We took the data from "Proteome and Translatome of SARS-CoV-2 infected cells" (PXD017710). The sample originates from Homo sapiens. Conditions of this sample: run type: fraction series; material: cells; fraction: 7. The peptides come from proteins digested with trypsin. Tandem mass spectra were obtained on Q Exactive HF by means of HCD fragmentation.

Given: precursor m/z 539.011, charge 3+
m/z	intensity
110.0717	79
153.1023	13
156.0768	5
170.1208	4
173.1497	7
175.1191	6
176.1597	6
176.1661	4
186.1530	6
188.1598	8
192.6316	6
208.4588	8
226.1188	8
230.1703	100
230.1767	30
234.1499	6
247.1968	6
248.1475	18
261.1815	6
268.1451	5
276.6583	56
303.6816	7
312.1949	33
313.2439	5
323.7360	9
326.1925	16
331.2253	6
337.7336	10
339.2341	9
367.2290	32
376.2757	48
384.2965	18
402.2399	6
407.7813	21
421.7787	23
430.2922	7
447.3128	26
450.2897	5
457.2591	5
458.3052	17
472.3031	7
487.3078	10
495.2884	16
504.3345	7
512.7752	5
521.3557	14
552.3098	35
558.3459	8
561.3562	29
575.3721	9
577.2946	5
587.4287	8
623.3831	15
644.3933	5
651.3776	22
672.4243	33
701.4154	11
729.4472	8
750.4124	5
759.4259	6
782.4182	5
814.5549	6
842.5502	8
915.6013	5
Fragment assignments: y1 +K(+229.16) 376.28; y2 +A 447.31; y3 +Q 575.37; y4 +P 672.42; b1 +(+229.16)-K(+229.16) 587.43; b2++ +S 337.73; b4 +PA 842.55; b4++ 421.78; b5++ +T 472.30; y3-NH3 558.35; a4 814.55; cleaved tag 230.17
Putative peptide: (+229.16)-K(+229.16)SPATPQAK(+229.16)
How sure: 0.99
PTMs: a TMT 6/10/11-plex tag on the N-terminus, a TMT 6/10/11-plex tag on K1 and a TMT 6/10/11-plex tag on K9; Formula: C64[13C]12H130N15[15N]3O19; Intensity explained: 29%; Bond coverage: 7 of 8; Species: Homo sapiens; Precursor neutral mass: 1614.011 Da; Order not fixed by the main ion series: P3-A4